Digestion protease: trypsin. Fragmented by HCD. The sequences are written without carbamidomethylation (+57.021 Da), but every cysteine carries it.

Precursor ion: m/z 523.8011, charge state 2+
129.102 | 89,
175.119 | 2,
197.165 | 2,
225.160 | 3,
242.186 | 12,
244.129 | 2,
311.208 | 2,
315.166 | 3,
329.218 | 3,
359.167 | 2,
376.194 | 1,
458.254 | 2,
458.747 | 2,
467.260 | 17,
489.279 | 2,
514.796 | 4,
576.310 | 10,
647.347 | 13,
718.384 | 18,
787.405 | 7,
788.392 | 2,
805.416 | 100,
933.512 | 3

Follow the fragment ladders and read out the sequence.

The precursor ion at m/z 523.8011 carries charge 2+, so its neutral mass is 1045.588 Da.

y fragments, read from the C-terminus, starting with one water and one proton (19.018):
y1 175.119: +156.101 = R
y3 376.194: +201.075 = a mass that would fit N + S
y4 489.279: +113.085 = L/I
y5 576.310: +87.031 = S
y6 647.347: +71.037 = A
y7 718.384: +71.037 = A
y8 805.416: +87.032 = S
y9 933.512: +128.096 = K
The last y ion falls 113.08 short of MH+, which corresponds to L/I

Start at 1.007 (a proton) and follow the b series from the N-terminus:
b2 242.186: +241.179 = a mass that would fit K + L/I
b3 329.218: +87.032 = S

Putting the steps together: LKSAASL[201.075]R. This is not a full sequence. L = Leu or Ile.

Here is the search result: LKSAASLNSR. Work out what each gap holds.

NS weighs 201.075, for the gap of 201.075.
Whole peptide: calculated 1045.588 Da, measured 1045.588.

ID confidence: very strong, 99%
Fragment ions:
* 175.119 = y1
* 225.160 = b2-NH3
* 242.186 = b2
* 311.208 = b3-H2O
* 315.166 = internal SLN
* 329.218 = b3
* 359.167 = y3-NH3
* 376.194 = y3
* 458.254 = y9-H2O(2+)
* 458.747 = y9-NH3(2+)
* 467.260 = y9(2+)
* 489.279 = y4
* 514.796 = precursor-H2O(2+)
* 576.310 = y5
* 647.347 = y6
* 718.384 = y7
* 787.405 = y8-H2O
* 788.392 = y8-NH3
* 805.416 = y8
* 933.512 = y9